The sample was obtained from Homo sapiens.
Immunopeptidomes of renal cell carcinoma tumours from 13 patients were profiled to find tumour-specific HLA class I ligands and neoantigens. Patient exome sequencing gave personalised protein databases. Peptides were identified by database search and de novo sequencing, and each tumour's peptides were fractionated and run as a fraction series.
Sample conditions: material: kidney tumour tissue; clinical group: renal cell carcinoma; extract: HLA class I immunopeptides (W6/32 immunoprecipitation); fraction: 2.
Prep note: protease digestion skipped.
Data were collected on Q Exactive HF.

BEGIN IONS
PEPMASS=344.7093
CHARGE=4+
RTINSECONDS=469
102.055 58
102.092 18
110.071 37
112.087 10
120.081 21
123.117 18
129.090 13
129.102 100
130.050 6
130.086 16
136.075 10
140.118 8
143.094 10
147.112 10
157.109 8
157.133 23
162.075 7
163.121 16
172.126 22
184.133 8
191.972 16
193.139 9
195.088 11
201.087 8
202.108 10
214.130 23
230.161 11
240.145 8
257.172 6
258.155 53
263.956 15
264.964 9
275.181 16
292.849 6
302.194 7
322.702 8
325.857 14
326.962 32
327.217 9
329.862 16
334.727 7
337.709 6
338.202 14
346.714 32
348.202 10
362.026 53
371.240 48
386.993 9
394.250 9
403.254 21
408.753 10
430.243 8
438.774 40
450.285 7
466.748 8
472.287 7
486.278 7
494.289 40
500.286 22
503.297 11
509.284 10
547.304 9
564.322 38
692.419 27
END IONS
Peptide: RTIEALKNRFK
Confidence in the match: high, 99%
Not ruled out: none in contention
PTMs: none
Elemental formula: C61H106N20O16
Mass error: -1.1 ppm
Share of listed intensity explained: 53%
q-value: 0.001
Species: Homo sapiens
Neutral mass: 1374.808 Da
Fragment ions:
mz,ion
147.112,y1
450.285,y3
564.322,y4
692.419,y5
346.714,y5 2+
403.254,y6 2+
438.774,y7 2+
292.849,y7 3+
503.297,y8 2+
258.155,b2
371.240,b3
500.286,b4
129.102,y1-H2O
130.086,y1-NH3
547.304,y4-NH3
338.202,y5-NH3 2+
494.289,y8-H2O 2+
240.145,b2-H2O
230.161,a2
472.287,a4
102.055,imm. E
112.087,imm. R-NH3
120.081,imm. F